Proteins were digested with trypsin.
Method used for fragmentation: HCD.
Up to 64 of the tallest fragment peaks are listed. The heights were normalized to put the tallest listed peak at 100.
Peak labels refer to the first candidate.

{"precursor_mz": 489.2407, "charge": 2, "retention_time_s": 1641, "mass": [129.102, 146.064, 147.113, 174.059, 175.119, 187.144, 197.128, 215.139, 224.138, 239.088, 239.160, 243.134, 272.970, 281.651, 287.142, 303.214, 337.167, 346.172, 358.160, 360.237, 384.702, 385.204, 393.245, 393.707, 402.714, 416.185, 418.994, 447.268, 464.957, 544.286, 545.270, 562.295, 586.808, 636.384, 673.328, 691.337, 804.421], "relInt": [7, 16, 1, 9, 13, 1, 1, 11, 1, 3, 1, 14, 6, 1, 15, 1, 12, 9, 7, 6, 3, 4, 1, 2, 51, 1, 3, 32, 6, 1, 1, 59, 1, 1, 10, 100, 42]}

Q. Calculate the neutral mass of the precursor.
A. Neutral mass = 2 × (m/z − 1.00728) = 976.467 Da.

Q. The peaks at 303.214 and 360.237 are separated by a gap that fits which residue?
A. Gap: 57.023 | Match: glycine (G) | Residue mass: 57.021

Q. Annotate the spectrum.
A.
691.337  y6
562.295  y5
402.714  y7(2+)
804.421  y7
447.268  y4
146.064  a1
287.142  b2
243.134  internal-IE
175.119  y1
337.167  y6-H2O(2+)
215.139  internal-IE-CO
673.328  y6-H2O
174.059  b1
346.172  y6(2+)
358.160  internal-IED
360.237  y3
393.707  y7-H2O(2+)
545.270  y5-NH3
416.185  b3
281.651  y5(2+)
303.214  y2
544.286  y5-H2O
224.138  y4(2+)

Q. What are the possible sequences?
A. [Acetyl]-MIEDSGKR (prob. 99%)

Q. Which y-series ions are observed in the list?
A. y1, y2, y3, y4, y5, y6 and y7.